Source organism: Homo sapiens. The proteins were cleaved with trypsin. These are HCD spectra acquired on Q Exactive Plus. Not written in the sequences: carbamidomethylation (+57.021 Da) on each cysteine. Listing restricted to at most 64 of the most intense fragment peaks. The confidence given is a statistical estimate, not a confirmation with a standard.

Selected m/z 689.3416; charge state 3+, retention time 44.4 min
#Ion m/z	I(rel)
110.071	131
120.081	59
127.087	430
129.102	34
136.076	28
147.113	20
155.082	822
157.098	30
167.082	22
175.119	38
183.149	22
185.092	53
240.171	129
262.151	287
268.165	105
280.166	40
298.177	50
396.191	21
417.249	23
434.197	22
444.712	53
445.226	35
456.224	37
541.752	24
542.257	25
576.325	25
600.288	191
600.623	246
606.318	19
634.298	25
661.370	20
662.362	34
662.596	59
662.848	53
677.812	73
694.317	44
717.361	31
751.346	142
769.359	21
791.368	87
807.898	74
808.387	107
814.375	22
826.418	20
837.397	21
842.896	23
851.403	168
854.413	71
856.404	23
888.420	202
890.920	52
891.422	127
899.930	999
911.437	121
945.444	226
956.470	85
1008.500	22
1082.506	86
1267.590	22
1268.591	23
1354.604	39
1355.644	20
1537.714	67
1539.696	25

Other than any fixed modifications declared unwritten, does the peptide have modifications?
None.

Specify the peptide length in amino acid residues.
20 residues.

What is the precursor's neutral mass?
2065.003 Da, which is the difference m/z − 1.00728 multiplied by 3.

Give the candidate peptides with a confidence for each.
* GPIPSLFSGQHGPPPYGDSR [99%]

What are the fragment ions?
110.071 (imm(H)) | 120.081 (imm(F)) | 127.087 (a2) | 136.076 (imm(Y)) | 155.082 (b2) | 157.098 (internal PS-CO) | 167.082 (internal PS-H2O) | 175.119 (y1) | 185.092 (internal PS) | 240.171 (a3) | 262.151 (y2) | 268.165 (b3) | 280.166 (internal IPS-H2O) | 298.177 (internal IPS) | 396.191 (y7++) | 434.197 (y4) | 444.712 (y8++) | 541.752 (y10++) | 542.257 (y10++ isotope) | 600.288 (y17+++) | 600.623 (y17+++ isotope) | 634.298 (y12++) | 677.812 (y13++) | 694.317 (y6) | 751.346 (y14++) | 791.368 (y7) | 807.898 (y15++) | 842.896 (y16-NH3++) | 851.403 (y16++) | 888.420 (y8) | 890.920 (y17-H2O++) | 891.422 (y17-NH3++) | 899.930 (y17++) | 945.444 (y9) | 956.470 (y18++) | 1082.506 (y10) | 1267.590 (y12) | 1268.591 (y12 isotope) | 1354.604 (y13)